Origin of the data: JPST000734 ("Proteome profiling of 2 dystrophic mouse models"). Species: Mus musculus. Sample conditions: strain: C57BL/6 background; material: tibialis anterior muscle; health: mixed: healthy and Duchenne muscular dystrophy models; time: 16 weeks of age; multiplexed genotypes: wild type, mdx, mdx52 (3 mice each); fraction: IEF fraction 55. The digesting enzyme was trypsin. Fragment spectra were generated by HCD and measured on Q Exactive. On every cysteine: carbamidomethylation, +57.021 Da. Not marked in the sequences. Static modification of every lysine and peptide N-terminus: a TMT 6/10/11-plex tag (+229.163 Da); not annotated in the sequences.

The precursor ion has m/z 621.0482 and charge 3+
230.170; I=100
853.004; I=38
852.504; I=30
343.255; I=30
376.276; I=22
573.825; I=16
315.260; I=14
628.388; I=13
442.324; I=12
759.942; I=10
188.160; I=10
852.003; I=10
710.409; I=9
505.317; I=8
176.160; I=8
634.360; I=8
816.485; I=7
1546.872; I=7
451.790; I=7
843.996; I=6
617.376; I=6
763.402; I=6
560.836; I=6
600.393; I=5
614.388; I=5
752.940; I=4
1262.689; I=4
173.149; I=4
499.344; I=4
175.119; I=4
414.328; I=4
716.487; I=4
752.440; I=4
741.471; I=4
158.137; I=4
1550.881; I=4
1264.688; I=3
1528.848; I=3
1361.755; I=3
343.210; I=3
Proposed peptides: {"LVGEIKEEEK": "very strong, 99%"}
Elemental formula: C75[13C]12H148N15[15N]3O25
Mass error: +2.7 ppm
Explained intensity: 59%
Source protein: Protein SGT1 homolog (Sugt1, Q9CX34)
Protein positions: 261-270
Protein's organism: Mus musculus
Neutral mass: 1860.123 Da
Order taken from the database: none
Peak labels: 230.170 cleaved tag, 315.260 a1, 343.255 b1, 376.276 y1, 414.328 a2, 442.324 b2, 499.344 b3, 505.317 y2, 560.836 y5 2+, 600.393 a4, 614.388 b7 2+, 617.376 y6 2+, 628.388 b4, 634.360 y3, 710.409 y8 2+, 741.471 b5, 759.942 y9 2+, 763.402 y4